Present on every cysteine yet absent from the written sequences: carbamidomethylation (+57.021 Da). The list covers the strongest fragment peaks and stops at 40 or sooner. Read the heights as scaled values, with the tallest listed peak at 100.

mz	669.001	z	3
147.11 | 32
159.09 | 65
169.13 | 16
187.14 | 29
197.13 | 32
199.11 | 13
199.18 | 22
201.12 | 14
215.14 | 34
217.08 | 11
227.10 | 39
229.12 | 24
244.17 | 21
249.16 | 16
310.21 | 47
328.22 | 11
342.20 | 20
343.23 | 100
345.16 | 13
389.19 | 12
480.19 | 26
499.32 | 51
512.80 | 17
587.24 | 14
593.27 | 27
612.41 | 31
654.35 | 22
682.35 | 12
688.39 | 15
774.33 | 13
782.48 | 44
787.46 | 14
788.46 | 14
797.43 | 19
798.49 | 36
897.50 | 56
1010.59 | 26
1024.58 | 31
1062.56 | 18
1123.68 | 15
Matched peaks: {"147.11": "y1 +K", "343.23": "y3 +PV", "499.32": "y5 +GV", "612.41": "y6 +L", "798.49": "y7 +W", "1024.58": "y9 +PE", "512.80": "y9 2+", "480.19": "b4", "593.27": "b5 +I", "342.20": "internal-ILD", "345.16": "internal-CAI", "159.09": "imm W"}
Suggested sequence: FTCAILDCPEWLGVPVK (99%)
PTMs: only the fixed ones | Chemical formula: C92H141N21O25S2 | Explained intensity: 42% | Bonds covered: 8 of 16 | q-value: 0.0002 | From protein: VWFC domain-containing protein (PSYICH_LOCUS3564, A0A9P0G9B8) | Location: 95-111 | Organism: Psylliodes chrysocephalus | Neutral mass: 2003.981 Da | Residues the ladder does not order: F1-A4, L6-C8, P9-E10, G13-V14, P15-V16

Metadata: The sample analysed here came from Psylliodes chrysocephalus. Sample details: material: whole body, adult females (pool of 4). Digestion was done with trypsin. Precursors were fragmented using HCD; instrument: Q Exactive.